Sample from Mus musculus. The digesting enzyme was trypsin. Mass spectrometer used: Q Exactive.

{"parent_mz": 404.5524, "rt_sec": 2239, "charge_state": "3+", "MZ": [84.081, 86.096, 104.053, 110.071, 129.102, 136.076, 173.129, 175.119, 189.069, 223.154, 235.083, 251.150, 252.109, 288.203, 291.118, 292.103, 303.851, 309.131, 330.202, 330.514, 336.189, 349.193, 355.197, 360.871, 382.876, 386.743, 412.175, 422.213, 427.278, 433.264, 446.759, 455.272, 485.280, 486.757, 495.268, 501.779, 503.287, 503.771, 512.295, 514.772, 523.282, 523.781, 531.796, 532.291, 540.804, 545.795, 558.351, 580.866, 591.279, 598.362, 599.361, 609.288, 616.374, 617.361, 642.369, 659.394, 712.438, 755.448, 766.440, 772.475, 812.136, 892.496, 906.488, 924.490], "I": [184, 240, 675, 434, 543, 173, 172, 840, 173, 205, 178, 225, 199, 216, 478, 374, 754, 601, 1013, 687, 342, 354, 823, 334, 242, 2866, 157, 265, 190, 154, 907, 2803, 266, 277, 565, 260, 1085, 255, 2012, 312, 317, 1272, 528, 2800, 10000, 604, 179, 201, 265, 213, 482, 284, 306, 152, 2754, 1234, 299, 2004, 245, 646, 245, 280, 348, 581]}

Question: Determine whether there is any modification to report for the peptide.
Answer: No modification to report.

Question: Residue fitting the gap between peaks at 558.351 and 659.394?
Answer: Here the gap is 101.043, a match for threonine (T) with its residue mass of 101.048.

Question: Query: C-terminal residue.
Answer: Arginine (R).

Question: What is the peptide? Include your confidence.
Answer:
  MGNHLTNLRR - 99%

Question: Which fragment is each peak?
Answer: {"y1 +R": 175.119, "y4 +NLR": 558.351, "y5 +T": 659.394, "y5^2+": 330.202, "y6 +L": 772.475, "y6^2+": 386.743, "y7^2+ +H": 455.272, "y7^3+": 303.851, "y8^2+ +N": 512.295, "y9^2+ +G": 540.804, "y9^3+": 360.871, "b2 +MG": 189.069, "y3-NH3": 427.278, "y5-NH3": 642.369, "y6-NH3": 755.448, "y7-NH3^2+": 446.759, "y8-H2O^2+": 503.287, "y9-H2O^2+": 531.796, "y9-NH3^2+": 532.291, "HL-CO internal": 223.154, "HL internal": 251.150, "NH internal": 252.109, "GNH internal": 309.131, "GNHL internal": 422.213, "TNLR internal": 485.280, "immonium L/I": 86.096, "immonium M": 104.053, "immonium H": 110.071}